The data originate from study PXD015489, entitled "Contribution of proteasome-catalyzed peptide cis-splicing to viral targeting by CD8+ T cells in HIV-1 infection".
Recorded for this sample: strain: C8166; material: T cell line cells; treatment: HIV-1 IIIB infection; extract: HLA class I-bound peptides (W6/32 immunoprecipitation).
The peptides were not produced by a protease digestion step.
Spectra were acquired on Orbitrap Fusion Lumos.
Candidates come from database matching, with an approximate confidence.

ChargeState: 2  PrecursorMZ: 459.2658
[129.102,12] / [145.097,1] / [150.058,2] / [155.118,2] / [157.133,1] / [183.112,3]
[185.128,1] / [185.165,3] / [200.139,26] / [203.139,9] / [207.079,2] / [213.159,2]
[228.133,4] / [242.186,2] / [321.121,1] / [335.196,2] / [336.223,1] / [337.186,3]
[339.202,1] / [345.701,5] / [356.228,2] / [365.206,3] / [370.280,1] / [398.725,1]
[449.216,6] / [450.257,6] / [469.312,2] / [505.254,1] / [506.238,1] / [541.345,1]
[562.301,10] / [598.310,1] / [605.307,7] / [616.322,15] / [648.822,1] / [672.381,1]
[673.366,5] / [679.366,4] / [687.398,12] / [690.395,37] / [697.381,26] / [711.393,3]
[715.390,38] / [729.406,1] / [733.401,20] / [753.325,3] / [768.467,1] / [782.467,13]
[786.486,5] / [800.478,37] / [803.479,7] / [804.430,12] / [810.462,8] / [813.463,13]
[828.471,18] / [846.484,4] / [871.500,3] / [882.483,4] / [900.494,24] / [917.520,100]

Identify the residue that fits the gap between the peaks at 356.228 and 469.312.
Gap 113.084: leucine or isoleucine (L/I), residue mass 113.084.

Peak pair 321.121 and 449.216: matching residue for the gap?
They sit 128.095 apart, and that matches lysine (K) (residue mass 128.095).

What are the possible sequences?
NIKIKNGM
Estimated confidence: high

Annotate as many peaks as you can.
150.058 y1 | 200.139 a2 | 207.079 y2 | 228.133 b2 | 321.121 y3 | 337.186 y6-NH3^2 | 339.202 b3-NH3 | 345.701 y6^2 | 356.228 b3 | 370.280 int(KIK) | 449.216 y4 | 450.257 precursor-H2O^2 | 469.312 b4 | 562.301 y5 | 673.366 y6-NH3 | 690.395 y6 | 768.467 b7 | 803.479 y7 | 917.520 precursor

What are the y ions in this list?
y1, y2, y3, y4, y5, y6 and y7.

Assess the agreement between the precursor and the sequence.
The expected m/z is 459.2655, making the error +0.7 ppm.

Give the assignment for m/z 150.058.
It is y1 at m/z 150.058: the last residue (M), charge 1+.